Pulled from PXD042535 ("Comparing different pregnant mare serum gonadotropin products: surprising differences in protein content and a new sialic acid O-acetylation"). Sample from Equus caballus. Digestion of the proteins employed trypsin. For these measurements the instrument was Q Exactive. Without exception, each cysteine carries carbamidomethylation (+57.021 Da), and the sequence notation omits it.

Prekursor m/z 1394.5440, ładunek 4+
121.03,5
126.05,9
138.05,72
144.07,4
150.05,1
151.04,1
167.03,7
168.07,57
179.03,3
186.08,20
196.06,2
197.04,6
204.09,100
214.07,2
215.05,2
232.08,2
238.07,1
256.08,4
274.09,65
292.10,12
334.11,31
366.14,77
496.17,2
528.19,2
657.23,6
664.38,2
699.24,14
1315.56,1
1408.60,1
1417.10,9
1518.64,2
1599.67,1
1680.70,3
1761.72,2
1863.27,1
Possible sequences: no peptide assigned